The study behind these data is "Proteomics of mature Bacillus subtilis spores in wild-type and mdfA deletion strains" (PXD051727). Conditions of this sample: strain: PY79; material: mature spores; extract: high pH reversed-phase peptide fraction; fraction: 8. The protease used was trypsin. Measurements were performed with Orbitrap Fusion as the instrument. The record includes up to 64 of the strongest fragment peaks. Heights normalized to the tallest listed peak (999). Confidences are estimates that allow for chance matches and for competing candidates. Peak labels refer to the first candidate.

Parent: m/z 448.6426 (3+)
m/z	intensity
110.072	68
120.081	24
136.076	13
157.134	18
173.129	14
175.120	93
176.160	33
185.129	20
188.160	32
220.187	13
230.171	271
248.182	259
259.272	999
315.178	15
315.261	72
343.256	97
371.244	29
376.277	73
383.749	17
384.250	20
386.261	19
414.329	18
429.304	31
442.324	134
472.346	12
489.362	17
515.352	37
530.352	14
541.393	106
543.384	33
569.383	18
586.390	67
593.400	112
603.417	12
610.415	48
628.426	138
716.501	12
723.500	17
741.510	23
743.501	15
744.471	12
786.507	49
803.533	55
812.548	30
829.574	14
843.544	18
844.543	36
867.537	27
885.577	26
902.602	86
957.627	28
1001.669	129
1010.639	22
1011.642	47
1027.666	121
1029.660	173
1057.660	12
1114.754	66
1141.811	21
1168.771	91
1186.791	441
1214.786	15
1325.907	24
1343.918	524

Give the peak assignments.
175.120 y1 +R, 603.417 y3 +AK[TMT6plex], 716.501 y4 +I, 803.533 y5 +S, 902.602 y6 +V, 1001.669 y7 +V, 343.256 b1 +[TMT6plex]-L, 442.324 b2 +V, 541.393 b3 +V, 628.426 b4 +S, 741.510 b5 +I, 812.548 b6 +A, 515.352 y2-NH3, 586.390 y3-NH3, 786.507 y5-NH3, 885.577 y6-NH3, 610.415 b4-H2O, 723.500 b5-H2O, 315.261 a1, 414.329 a2, 1343.918 precursor, 230.171 intact tag

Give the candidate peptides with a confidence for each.
[TMT6plex]-LVVSIAK[TMT6plex]R 0.99

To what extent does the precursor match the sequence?
-0.5 ppm, based on a calculated m/z of 448.6428.

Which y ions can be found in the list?
y1, y3, y4, y5, y6 and y7.

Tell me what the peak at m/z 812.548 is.
That's b6 at m/z 812.548, in other words the first 6 residues (LVVSIA), charge 1+.